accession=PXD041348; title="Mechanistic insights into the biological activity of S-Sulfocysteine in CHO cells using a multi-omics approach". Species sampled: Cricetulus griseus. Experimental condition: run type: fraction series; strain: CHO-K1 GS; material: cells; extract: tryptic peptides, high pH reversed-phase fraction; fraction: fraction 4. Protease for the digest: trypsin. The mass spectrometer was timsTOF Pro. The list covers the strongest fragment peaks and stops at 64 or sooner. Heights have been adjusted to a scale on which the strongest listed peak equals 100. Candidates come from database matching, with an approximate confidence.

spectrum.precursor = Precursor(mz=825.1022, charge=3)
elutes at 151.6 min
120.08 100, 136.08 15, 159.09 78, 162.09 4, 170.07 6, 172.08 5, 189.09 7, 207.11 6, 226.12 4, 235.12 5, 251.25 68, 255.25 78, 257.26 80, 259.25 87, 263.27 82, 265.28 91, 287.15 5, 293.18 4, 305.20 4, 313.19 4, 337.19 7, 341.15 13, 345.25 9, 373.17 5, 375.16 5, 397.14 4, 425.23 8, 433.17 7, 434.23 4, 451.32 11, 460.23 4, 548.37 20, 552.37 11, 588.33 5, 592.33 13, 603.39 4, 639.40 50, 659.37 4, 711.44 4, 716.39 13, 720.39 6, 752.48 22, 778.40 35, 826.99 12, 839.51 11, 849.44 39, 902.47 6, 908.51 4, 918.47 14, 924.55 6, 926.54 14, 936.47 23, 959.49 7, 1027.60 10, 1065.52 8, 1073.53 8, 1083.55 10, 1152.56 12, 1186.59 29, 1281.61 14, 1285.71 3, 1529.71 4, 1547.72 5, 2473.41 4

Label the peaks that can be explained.
120.08 imm F; 159.09 imm W; 451.32 y1; 552.37 y2; 592.33 b3; 639.40 y3; 752.48 y4; 778.40 b4; 839.51 y5; 849.44 b5; 918.47 b6-18; 926.54 y6; 936.47 b6; 1027.60 y7; 1065.52 b7-18; 1083.55 b7; 1152.56 b8-18; 1281.61 b9-18; 1285.71 y9-18; 1529.71 b11-18; 1547.72 b11

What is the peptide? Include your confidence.
(+304.21)-ETGWASFSEFTSSLSTK(+304.21)
How sure: good

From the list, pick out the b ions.
b3, b4, b5, b6, b7 and b11.

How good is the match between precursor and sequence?
theoretical_mz=825.0963; error=+7.2 ppm.